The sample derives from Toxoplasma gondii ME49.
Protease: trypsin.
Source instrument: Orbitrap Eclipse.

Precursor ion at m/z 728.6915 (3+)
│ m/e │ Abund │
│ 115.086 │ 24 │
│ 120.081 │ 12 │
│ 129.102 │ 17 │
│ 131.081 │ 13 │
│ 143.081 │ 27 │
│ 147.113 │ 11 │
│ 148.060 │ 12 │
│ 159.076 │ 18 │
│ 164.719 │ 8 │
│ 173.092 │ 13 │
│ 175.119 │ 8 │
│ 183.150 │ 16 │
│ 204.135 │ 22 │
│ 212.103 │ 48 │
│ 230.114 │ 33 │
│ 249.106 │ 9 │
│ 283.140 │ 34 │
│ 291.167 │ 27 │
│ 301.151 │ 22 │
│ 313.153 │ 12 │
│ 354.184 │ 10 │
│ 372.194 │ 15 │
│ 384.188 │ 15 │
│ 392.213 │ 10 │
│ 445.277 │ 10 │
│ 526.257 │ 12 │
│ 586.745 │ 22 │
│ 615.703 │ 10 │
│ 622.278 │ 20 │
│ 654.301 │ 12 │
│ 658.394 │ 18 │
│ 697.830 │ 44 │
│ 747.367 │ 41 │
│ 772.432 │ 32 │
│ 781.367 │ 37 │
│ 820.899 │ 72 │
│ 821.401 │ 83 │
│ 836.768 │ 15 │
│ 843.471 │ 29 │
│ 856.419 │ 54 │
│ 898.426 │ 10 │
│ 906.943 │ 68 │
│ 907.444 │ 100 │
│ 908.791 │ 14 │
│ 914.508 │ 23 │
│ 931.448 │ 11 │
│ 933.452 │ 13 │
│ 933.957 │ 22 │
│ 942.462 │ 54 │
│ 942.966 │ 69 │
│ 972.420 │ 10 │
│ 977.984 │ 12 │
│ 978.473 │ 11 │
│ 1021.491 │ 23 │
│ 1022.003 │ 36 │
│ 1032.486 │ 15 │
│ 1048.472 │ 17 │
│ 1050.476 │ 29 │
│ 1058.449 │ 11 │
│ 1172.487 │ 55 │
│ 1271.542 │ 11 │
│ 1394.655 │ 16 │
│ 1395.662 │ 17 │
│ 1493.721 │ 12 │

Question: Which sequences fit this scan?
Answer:
#1 AASAATAFVSTRPGDSGSGTTSGK (99%)

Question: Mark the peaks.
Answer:
115.086,a2
120.081,imm(F)
129.102,y1-H2O
131.081,int AS-CO
143.081,b2
147.113,y1
159.076,int AS
173.092,int AT
204.135,y2
212.103,b3-H2O
230.114,b3
283.140,b4-H2O
291.167,y3
301.151,b4
354.184,b5-H2O
372.194,b5
392.213,y4
526.257,b7-H2O
697.830,y15^2
747.367,y16^2
781.367,y9
820.899,y17^2
821.401,y17^2+i
856.419,y18^2
898.426,y19-NH3^2
906.943,y19^2
907.444,y19^2+i
933.452,y20-H2O^2
933.957,y20-NH3^2
942.462,y20^2
942.966,y20^2+i
977.984,y21^2
1021.491,y22^2
1050.476,y12
1394.655,y15
1395.662,y15+i
1493.721,y16

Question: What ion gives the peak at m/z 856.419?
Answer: Ion: y18^2. m/z: 856.419. Corresponds to the last 18 residues (AFVSTRPGDSGSGTTSGK), charge 2+.

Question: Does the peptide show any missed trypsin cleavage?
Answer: The peptide contains none.

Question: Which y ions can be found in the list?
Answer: y1, y2, y3, y4, y9, y12, y15, y16, y17, y18, y19, y20, y21 and y22.